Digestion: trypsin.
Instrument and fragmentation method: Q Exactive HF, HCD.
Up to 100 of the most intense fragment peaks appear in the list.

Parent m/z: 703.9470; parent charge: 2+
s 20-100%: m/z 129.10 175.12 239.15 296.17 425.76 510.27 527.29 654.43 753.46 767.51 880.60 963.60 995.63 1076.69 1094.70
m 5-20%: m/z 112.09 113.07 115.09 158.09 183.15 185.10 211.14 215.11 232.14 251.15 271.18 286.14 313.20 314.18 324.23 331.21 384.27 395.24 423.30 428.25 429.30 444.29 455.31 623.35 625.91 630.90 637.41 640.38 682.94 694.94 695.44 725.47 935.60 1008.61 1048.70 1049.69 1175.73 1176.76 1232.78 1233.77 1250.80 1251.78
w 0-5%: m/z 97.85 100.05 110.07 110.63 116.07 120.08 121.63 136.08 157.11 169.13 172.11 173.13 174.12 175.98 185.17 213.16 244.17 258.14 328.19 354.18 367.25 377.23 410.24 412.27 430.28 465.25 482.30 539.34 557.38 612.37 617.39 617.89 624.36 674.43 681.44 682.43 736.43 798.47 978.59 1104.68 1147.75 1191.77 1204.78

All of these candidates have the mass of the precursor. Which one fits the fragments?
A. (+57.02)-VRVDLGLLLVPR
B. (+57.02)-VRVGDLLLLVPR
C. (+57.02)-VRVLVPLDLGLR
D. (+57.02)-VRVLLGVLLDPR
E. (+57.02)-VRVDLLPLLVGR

Answer: E, (+57.02)-VRVDLLPLLVGR. Matched b and y fragment ions: 12 for A, 8 for B, 8 for C, 8 for D and 23 for E.

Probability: 0.90
Identified fragments:
112.09	R-NH3 immonium
129.10	a1
157.11	y1-H2O
158.09	y1-NH3
175.12	y1
183.15	internal-LP-CO
185.17	internal-LV-CO
211.14	internal-LP
213.16	internal-LV
215.11	y2-NH3
232.14	y2
296.17	b2-NH3
313.20	b2
314.18	y3-NH3
324.23	internal-LLP
328.19	internal-VDL
331.21	y3
377.23	b6++
384.27	a3
395.24	b3-NH3
412.27	b3
423.30	internal-PLLV
425.76	b7++
444.29	y4
482.30	b8++
510.27	b4-NH3
527.29	b4
557.38	y5
617.39	y11-NH3++
617.89	y11-NH3++ 13C
623.35	b5-NH3
625.91	y11++
637.41	y6-NH3
640.38	b5
654.43	y6
694.94	precursor-H2O++
695.44	precursor-H2O++ 13C
725.47	a6
736.43	b6-NH3
753.46	b6
767.51	y7
880.60	y8
935.60	a8
963.60	b8
978.59	y9-NH3
995.63	y9
1076.69	b9
1094.70	y10
1204.78	a11
1232.78	b11
1233.77	y11-NH3
1250.80	y11